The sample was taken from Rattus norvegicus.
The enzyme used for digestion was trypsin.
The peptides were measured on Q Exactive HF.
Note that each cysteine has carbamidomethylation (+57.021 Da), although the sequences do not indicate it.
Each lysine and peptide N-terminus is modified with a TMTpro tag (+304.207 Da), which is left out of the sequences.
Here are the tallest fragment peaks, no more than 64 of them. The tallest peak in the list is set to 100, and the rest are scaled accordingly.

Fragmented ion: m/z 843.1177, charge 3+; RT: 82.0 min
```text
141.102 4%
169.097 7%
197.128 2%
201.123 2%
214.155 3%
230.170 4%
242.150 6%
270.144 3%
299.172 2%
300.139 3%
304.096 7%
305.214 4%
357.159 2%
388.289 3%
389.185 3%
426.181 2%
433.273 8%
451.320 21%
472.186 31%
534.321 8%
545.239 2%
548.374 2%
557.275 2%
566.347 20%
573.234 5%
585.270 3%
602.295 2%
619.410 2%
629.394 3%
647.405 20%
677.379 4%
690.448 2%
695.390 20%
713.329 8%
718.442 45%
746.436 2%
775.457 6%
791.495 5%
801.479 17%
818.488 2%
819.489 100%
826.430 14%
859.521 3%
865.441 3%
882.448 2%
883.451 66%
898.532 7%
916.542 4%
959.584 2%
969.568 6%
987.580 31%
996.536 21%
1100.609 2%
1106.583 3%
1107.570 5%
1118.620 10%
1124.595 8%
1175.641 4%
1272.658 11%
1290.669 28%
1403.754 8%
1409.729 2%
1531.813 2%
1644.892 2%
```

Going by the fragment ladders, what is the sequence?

The precursor is at m/z 843.1177, its charge is 3+, and its neutral mass is 2526.331 Da.

y ladder as read from the C-terminus, with water plus a proton (19.018) as the base:
y1 451.320: +432.302 = K(+304.21)
y2 566.347: +115.027 = D
y3 695.390: +129.043 = E
y4 826.430: +131.040 = M
y5 883.451: +57.021 = G
y6 996.536: +113.085 = L/I
y7 1124.595: +128.059 = Q
y? 1409.729: +285.134 = a gap (could be E + R, or V + W, in either order)
From the final y ion to the whole peptide (MH+): 1117.61 = a gap, left open

With a proton (1.007) as the starting point, the b ladder from the N-terminus reads:
b1 433.273: +432.266 = Q with the terminal +304.21
b2 534.321: +101.048 = T
b3 647.405: +113.084 = L/I
b4 718.442: +71.037 = A
b5 819.489: +101.047 = T
b6 916.542: +97.053 = P
b7 987.580: +71.038 = A
b8 1118.620: +131.040 = M
b9 1175.641: +57.021 = G
b10 1290.669: +115.028 = D
b11 1403.754: +113.085 = L/I
b12 1531.813: +128.059 = Q
b13 1644.892: +113.079 = L/I

The peptide assignment is QTLATPAMGDIQIGMEDK, for which the calculated mass is 2526.332 Da. The ladders do not distinguish L from I.

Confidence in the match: 99%
Assignments:
* 451.32 = y1 +K
* 566.35 = y2 +D
* 695.39 = y3 +E
* 826.43 = y4 +M
* 883.45 = y5 +G
* 996.54 = y6 +I
* 1124.60 = y7 +Q
* 1409.73 = y10 +GDI
* 433.27 = b1 +Q
* 534.32 = b2 +T
* 647.41 = b3 +L
* 718.44 = b4 +A
* 819.49 = b5 +T
* 916.54 = b6 +P
* 987.58 = b7 +A
* 1118.62 = b8 +M
* 1175.64 = b9 +G
* 1290.67 = b10 +D
* 1403.75 = b11 +I
* 1531.81 = b12 +Q
* 1644.89 = b13 +I
* 677.38 = y3-18
* 865.44 = y5-18
* 1106.58 = y7-18
* 1107.57 = y7-17
* 629.39 = b3-18
* 801.48 = b5-18
* 898.53 = b6-18
* 969.57 = b7-18
* 1100.61 = b8-18
* 1272.66 = b10-18
* 619.41 = a3
* 690.45 = a4
* 791.50 = a5
* 959.58 = a7
* 141.10 = int. PA-28
* 169.10 = int. PA
* 214.16 = int. IQ-28
* 242.15 = int. IQ
* 270.14 = int. ATP
* 299.17 = int. QIG
* 300.14 = int. PAM
* 304.10 = int. MGD
* 357.16 = int. PAMG
* 472.19 = int. PAMGD
* 585.27 = int. PAMGDI
* 305.21 = whole tag